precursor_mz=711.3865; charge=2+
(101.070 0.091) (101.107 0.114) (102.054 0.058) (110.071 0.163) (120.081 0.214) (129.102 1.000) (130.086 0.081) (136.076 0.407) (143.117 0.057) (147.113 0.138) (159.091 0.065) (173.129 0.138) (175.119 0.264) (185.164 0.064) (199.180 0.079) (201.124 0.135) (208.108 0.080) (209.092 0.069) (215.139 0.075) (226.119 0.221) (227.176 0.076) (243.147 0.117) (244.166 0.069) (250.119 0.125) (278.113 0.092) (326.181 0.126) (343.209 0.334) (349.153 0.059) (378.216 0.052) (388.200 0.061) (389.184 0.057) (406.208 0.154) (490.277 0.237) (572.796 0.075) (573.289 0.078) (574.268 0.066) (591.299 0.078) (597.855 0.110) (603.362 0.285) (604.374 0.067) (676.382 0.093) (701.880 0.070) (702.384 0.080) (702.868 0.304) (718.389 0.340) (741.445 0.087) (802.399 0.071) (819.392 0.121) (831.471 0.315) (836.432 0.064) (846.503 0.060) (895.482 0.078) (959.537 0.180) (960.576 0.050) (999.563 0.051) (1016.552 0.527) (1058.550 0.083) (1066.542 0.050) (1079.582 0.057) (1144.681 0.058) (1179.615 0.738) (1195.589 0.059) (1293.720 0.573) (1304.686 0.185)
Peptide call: KNYGQLDIFPAR [0.90]
Mods: none; Chemical formula: C65H100N18O18; Theoretical neutral mass: 1420.7463 Da; Precursor mass error: +8.5 ppm; Cleavages seen: 9 of 11; Taxon: Homo sapiens; Observed mass: 1420.758 Da; Stretches of unproven order: K1-N2, P10-A11
Peaks accounted for: 1179.615 y10; 1016.552 y9; 136.076 Y immonium; 718.389 y6; 343.209 y3; 831.471 y7; 702.868 parent-NH3^2; 603.362 y5; 175.119 y1; 490.277 y4; 226.119 b2-NH3; 120.081 F immonium; 959.537 y8; 406.208 b3; 326.181 y3-NH3; 250.119 internal-NY-CO; 819.392 b7; 243.147 b2; 101.107 a1; 278.113 internal-NY; 101.070 Q immonium; 388.200 b3-H2O; 349.153 internal-YGQ; 389.184 b3-NH3; 378.216 a3

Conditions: Sample source (organism): Homo sapiens. Protease used: trypsin. The fragmentation method was HCD.